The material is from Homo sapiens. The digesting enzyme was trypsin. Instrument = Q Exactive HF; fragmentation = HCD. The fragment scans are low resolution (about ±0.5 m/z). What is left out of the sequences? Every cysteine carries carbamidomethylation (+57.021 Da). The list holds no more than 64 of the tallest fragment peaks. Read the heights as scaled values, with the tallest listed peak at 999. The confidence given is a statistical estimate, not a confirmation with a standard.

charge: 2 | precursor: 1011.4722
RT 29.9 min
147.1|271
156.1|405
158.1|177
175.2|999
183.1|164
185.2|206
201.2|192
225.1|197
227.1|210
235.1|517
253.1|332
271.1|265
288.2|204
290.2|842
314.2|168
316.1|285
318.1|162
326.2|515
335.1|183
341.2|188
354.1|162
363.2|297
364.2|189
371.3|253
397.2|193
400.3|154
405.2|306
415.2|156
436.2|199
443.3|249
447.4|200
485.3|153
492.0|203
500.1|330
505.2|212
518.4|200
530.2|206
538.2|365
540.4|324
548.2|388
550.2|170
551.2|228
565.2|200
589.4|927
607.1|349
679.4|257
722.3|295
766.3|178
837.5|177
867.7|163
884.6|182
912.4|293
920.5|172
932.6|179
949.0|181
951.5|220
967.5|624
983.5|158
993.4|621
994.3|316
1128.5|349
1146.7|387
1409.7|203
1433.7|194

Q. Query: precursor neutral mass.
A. 2020.930 Da, i.e. (m/z − 1.00728) × 2.

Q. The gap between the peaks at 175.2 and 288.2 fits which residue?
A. Gap: 113.0 | Match: leucine or isoleucine (L/I) | Residue mass: 113.1

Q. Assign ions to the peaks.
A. 147.1 [y1 or a2], 175.2 [b2], 271.1 [b3-NH3], 288.2 [b3], 363.2 [y3], 565.2 [y10++], 589.4 [y5], 1128.5 [y10], 1409.7 [y13], 1433.7 [b14]

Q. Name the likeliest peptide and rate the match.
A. SSLPLDHGSPAQENPESEK (prob. 0.99)

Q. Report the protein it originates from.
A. DENN domain-containing protein 4C (DENND4C, Q5VZ89), residues 1277 to 1295.

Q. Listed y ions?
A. y3, y5, y10 and y13.

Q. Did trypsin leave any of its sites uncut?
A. No site was missed.

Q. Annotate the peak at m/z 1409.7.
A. The ion y13 accounts for m/z 1409.7: the last 13 residues (HGSPAQENPESEK), charge 1+.